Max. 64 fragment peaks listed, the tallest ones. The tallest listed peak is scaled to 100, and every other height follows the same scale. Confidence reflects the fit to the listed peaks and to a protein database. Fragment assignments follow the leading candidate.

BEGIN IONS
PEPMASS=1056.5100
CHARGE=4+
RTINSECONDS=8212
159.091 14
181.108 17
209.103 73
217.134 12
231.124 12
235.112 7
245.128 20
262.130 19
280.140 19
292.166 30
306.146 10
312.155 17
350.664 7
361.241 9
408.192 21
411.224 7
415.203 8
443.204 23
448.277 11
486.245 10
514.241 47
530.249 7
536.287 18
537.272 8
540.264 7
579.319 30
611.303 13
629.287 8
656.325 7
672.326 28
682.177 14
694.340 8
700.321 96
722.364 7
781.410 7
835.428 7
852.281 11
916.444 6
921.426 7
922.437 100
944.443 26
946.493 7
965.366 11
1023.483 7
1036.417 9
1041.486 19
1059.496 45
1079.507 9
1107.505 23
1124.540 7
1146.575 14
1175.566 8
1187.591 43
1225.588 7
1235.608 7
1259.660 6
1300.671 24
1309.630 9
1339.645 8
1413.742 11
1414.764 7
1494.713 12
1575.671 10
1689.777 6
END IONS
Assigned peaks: 922.437 = y8+; 700.321 = b6+; 209.103 = b2+; 514.241 = b5+; 1059.496 = y9+; 1187.591 = y10+; 579.319 = y5+; 292.166 = YK internal; 672.326 = a6+; 944.443 = b8+; 1300.671 = y11+; 1107.505 = b9+; 443.204 = b4+; 408.192 = PFY internal; 245.128 = PF internal; 262.130 = b3-H2O+; 1041.486 = y9-H2O+; 280.140 = b3+; 536.287 = PFYK internal; 181.108 = a2+; 312.155 = PVD internal; 159.091 = imm W; 611.303 = PVDVEA internal; 1494.713 = y26++; 217.134 = PF-CO internal; 448.277 = y4+; 486.245 = a5+; 306.146 = AAY internal; 1079.507 = a9+; 361.241 = y3+; 694.340 = y6+; 1235.608 = b10+; 540.264 = PVDVE internal; 530.249 = y9++; 350.664 = b6++; 411.224 = PVDV internal; 916.444 = a8+
Likeliest peptide: HAAYAWPFYKPVDVEALGLHDYC(+47.98)DIIKHPMDMSTIK
Est. probability: 0.30
Lower-ranked matches: none
Precursor neutral mass: 4222.011 Da

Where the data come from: Sample: Homo sapiens. Conditions of this sample: strain: HEK293T; material: Myc-BRD4 immunoprecipitate gel band; genotype: overexpression of Myc-BRD4. The digest was prepared with trypsin. MS2 spectra: HCD, acquired on Orbitrap Fusion Lumos.